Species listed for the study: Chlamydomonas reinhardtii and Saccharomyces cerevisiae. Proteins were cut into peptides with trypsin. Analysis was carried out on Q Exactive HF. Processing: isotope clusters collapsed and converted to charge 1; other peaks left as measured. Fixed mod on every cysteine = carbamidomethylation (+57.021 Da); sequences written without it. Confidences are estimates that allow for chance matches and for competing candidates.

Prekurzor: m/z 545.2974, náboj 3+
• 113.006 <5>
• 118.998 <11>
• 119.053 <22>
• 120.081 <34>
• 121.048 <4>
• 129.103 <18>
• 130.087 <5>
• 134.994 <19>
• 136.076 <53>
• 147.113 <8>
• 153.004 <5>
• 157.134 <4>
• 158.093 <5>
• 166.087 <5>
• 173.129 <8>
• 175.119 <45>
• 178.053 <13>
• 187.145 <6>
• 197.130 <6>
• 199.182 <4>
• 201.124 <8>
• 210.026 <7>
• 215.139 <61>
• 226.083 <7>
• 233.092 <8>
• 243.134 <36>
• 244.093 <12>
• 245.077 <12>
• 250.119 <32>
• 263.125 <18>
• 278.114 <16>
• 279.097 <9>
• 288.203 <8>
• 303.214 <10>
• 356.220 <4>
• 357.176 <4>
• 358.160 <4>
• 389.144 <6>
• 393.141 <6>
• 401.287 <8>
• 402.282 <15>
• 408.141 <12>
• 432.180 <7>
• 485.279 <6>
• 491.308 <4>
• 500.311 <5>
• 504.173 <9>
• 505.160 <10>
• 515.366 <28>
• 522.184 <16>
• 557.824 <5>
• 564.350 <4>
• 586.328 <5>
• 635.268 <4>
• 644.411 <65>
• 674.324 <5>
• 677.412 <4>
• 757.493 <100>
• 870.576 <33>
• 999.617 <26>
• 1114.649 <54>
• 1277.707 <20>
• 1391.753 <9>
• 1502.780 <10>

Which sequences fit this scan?
1. IENYDEIIELVKR - confident, 99%

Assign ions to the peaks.
175.119,y1
303.214,y2
402.282,y3
515.366,y4
644.411,y5
757.493,y6
870.576,y7
999.617,y8
500.311,y8^2
1114.649,y9
557.824,y9^2
1277.707,y10
1391.753,y11
243.134,b2
357.176,b3
635.268,b5
158.093,y1-17
491.308,y8-18^2
1502.780,y12-18
215.139,a2
226.083,int. EN-18
244.093,int. EN
245.077,int. DE
250.119,int. NY-28
278.114,int. NY
279.097,int. YD
356.220,int. EII
358.160,int. DEI
393.141,int. NYD
408.141,int. YDE
522.184,int. ENYD
136.076,immonium Y

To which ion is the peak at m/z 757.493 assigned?
Peak at m/z 757.493, assigned y6: the last 6 residues (IELVKR), charge 1+.

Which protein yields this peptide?
tRNA ligase (TRL1, P09880, Saccharomyces cerevisiae), residues 635 to 647.

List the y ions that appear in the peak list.
y1, y2, y3, y4, y5, y6, y7, y8, y9, y10 and y11.